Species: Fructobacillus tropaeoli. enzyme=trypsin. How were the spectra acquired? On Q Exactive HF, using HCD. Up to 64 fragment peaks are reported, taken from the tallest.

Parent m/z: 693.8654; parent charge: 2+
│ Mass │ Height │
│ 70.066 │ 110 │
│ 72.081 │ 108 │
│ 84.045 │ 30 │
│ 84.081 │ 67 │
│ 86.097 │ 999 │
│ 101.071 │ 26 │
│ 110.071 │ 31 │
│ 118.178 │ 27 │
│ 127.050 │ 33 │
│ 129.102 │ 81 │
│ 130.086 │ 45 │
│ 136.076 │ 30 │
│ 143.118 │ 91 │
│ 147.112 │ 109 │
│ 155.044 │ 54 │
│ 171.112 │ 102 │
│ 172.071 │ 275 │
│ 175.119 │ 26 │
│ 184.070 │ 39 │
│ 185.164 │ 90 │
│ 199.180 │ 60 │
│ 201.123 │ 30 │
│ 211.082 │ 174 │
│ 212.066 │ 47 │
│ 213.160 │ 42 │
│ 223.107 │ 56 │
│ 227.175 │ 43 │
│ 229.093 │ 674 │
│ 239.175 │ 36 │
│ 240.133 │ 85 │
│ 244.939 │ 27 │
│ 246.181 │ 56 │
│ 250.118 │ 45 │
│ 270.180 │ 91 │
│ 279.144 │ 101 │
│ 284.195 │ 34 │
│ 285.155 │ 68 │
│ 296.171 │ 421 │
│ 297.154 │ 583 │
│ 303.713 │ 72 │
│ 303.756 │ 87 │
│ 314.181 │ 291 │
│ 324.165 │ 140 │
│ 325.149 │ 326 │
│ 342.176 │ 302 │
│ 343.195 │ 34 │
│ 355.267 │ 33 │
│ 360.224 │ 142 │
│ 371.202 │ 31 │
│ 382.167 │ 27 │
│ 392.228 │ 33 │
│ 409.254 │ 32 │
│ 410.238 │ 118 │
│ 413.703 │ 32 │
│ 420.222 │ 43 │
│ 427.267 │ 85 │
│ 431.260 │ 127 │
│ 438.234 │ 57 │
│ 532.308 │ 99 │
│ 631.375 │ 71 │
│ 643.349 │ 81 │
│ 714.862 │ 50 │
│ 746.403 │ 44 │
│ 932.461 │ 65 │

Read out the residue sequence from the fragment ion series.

Taking the precursor at m/z 693.8654 with its charge of 2+, we get a neutral mass of 1385.716 Da.

y-ion series, C-terminus onward, starting at 19.018 (water plus a proton):
y1 147.112: +128.094 = K
y2 246.181: +99.069 = V
y3 360.224: +114.043 = N
y4 431.260: +71.036 = A
y5 532.308: +101.048 = T
y6 631.375: +99.067 = V
y7 746.403: +115.028 = D
y9 932.461: +186.058 = a mass that would fit A + D, or E + G
Gap from the last y ion to MH+: 454.26 = residues left unassigned

The b ladder begins at 1.007 (a proton) and is read from the N-terminus:
b2 172.071: +171.064 = a mass that would fit G + N
b3 229.093: +57.022 = G
b4 342.176: +113.083 = L/I

Joining the ladders at b 342.176 and y 932.461: 113.09 = L/I

These singly charged ions give only part of the sequence: <171.064>GLL<186.058>DVTANVK. Leu and Ile weigh the same, so both are written L.

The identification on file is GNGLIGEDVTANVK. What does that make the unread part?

171.064: GN, 171.064 by calculation
186.058: GE, 186.064 by calculation
The peptide's calculated mass is 1385.715 Da.

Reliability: almost certain, 99%
Peak identities:
ion	m/z
Imm-L/I	86.10
b3	229.09
b4-17	325.15
b4	342.18
a4	314.18
b2	172.07
b3-18	211.08
y3	360.22
b4-18	324.17
y4	431.26
y1	147.11
Imm-V	72.08
GL internal	171.11
y5	532.31
GL-28 internal	143.12
y1-18	129.10
y6	631.38
NGL internal	285.16
Imm-K-17	84.08
y9	932.46
LI-28 internal	199.18
y2	246.18
b2-17	155.04
b3-17	212.07
y1-17	130.09
y7	746.40
LI internal	227.18
y3-17	343.20
GLI internal	284.20
VT internal	201.12
Imm-E-18	84.05